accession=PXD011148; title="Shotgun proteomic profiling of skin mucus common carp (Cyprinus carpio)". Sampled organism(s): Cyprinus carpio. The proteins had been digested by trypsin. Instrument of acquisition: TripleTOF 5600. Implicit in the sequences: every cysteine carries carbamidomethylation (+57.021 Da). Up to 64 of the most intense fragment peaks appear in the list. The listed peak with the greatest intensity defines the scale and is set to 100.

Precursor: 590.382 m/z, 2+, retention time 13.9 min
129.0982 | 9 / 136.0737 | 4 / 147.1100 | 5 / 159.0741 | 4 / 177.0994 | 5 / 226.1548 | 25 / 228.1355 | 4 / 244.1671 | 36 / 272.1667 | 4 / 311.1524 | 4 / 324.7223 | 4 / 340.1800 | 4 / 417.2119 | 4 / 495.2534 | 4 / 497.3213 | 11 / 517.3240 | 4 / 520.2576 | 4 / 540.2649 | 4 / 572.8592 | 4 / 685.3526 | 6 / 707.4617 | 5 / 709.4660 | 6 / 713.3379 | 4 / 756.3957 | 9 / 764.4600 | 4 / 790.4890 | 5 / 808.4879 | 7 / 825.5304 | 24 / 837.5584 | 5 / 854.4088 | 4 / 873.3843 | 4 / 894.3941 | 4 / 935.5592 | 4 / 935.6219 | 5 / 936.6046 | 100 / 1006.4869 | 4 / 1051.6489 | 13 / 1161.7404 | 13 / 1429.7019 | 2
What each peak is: 147.11 = y1, 244.17 = y2, 228.14 = b2, 497.32 = b4, 707.46 = b6, 936.60 = b8, 517.32 = b9 2+, 226.15 = y2-H2O, 935.62 = y8-NH3, 790.49 = b7-H2O
Peptide call: VQLRPLTKPK
Certainty: 99%
Other candidates: none close
Modifications: none; Formula: C54H98N16O13; Calculated monoisotopic mass: 1178.7499 Da; Observed mass: 1178.749 Da; Order taken from the database: V1-Q2, L3-R4, P5-L6, T7-K8